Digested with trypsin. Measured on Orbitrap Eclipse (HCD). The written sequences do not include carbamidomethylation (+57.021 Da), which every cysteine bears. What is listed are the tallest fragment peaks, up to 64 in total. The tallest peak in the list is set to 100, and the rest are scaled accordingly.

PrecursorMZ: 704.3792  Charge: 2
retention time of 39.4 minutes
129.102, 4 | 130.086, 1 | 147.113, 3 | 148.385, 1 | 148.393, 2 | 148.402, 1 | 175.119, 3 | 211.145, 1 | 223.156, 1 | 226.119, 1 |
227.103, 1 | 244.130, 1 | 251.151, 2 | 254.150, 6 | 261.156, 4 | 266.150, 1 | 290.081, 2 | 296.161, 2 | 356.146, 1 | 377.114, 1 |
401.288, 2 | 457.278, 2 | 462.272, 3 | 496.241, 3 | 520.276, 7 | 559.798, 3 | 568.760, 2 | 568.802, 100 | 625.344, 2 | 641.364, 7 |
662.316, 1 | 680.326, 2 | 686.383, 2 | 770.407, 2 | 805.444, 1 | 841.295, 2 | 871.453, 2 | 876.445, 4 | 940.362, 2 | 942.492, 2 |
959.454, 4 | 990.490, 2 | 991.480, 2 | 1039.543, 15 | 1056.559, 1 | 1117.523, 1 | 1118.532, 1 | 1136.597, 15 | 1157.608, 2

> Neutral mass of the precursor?
M = (m/z − 1.00728) × 2 = 1406.744 Da.

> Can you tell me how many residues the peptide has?
Residue count: 14.

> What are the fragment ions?
| m/z | ion |
|---|---|
| 147.113 | y1 +K |
| 261.156 | y2 +N |
| 457.278 | y4 +PV |
| 641.364 | y6 +PS |
| 770.407 | y7 +E |
| 871.453 | y8 +T |
| 942.492 | y9 +A |
| 1039.543 | y10 +P |
| 520.276 | y10 2+ |
| 1136.597 | y11 +P |
| 568.802 | y11 2+ |
| 625.344 | y12 2+ +L |
| 129.102 | y1-H2O |
| 130.086 | y1-NH3 |
| 244.130 | y2-NH3 |
| 559.798 | y11-H2O 2+ |
| 254.150 | b3-H2O |
| 211.145 | internal LP |
| 227.103 | internal EP |
| 266.150 | internal PPA |
| 496.241 | internal PPATE |

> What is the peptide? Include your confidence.
#1 ASLPPATEPSPVNK | 0.99

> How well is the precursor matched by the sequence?
Taking 704.3775 as the calculated m/z, the error equals +2.3 ppm.